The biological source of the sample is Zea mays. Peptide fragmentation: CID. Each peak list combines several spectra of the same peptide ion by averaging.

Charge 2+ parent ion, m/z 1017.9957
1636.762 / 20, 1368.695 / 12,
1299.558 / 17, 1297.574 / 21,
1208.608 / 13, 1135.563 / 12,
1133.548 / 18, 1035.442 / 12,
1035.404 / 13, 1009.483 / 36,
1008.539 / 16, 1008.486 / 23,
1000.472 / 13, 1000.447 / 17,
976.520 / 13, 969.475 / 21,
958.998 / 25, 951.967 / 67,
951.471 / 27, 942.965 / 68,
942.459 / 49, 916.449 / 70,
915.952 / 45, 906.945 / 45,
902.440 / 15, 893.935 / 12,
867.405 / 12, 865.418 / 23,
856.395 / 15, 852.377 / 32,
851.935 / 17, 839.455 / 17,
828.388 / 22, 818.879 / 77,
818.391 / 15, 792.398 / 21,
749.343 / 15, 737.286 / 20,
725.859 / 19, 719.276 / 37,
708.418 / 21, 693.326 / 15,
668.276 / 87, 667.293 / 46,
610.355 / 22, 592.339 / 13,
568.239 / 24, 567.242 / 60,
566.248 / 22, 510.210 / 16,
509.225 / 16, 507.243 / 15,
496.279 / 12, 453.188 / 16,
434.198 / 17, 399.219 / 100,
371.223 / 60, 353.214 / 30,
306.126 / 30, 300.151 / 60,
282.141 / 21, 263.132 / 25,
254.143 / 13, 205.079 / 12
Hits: {"ELGVPIVMHDYLTGGFTAN[+0.9840]": "almost certain"}
Modifications: deamidation on N19 | Elemental formula: C92H139N21O29S | Calculated mass: 2033.9768 Da | Backbone bonds with an ion: 13 of 18 | Protein: Ribulose bisphosphate carboxylase large chain (rbcL, P00874) | Protein positions: 259-277 | Species: Zea mays
Fragment matches: 205.079 (y2), 254.143 (internal-GVP), 282.141 (b3-18), 300.151 (b3), 306.126 (y3), 371.223 (a4), 399.219 (b4), 453.188 (y4), 496.279 (b5), 510.210 (y5), 567.242 (y6), 568.239 (y6 isotope), 668.276 (y7), 693.326 (internal-PIVMHD), 708.418 (b7), 725.859 (b13-18^2+), 818.879 (y15^2+), 839.455 (b8), 856.395 (b16-18^2+), 865.418 (b16^2+), 906.945 (b17-18^2+), 915.952 (b17^2+), 916.449 (b17^2+ isotope), 942.459 (b18-18^2+), 942.965 (b18-18^2+ isotope), 951.471 (b18^2+), 976.520 (b9), 1009.483 (precursor-17^2+), 1636.762 (y15)